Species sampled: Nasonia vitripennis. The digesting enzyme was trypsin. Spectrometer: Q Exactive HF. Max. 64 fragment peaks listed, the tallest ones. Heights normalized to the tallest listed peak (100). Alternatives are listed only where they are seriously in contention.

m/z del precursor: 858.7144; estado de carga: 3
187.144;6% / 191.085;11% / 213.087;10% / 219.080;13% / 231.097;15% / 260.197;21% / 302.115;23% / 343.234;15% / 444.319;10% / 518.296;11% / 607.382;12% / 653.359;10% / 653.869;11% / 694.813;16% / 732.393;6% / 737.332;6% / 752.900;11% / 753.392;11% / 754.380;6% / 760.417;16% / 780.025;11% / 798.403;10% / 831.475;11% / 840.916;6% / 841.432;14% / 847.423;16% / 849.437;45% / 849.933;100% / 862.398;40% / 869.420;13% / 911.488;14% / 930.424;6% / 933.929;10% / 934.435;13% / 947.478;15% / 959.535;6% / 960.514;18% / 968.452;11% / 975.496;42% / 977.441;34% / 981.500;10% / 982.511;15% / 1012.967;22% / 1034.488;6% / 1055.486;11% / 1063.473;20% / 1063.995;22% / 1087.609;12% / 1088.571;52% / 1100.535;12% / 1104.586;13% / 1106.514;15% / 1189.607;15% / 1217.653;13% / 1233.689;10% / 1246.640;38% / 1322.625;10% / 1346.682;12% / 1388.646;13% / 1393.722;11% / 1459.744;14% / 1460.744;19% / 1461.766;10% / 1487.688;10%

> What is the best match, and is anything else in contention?
MSTETASEDDNFGTEQSHYAIIK, almost certain, 99%

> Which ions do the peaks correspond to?
187.144 = y3^2, 191.085 = a2, 219.080 = b2, 260.197 = y2, 302.115 = b3-18, 444.319 = y4, 607.382 = y5, 754.380 = y13^2, 831.475 = y7, 869.420 = y15^2, 933.929 = y16^2, 934.435 = y16^2+i, 959.535 = y8, 968.452 = y17-18^2, 977.441 = y17^2, 1012.967 = y18^2, 1063.473 = y19^2, 1088.571 = y9, 1189.607 = y10, 1246.640 = y11, 1393.722 = y12

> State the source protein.
DAD domain-containing protein (A0A7M7M662), residues 1834 to 1856.

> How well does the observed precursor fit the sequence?
The computed m/z is 858.7149; the error is therefore -0.5 ppm.

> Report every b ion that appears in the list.
b2.

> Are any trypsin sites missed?
No.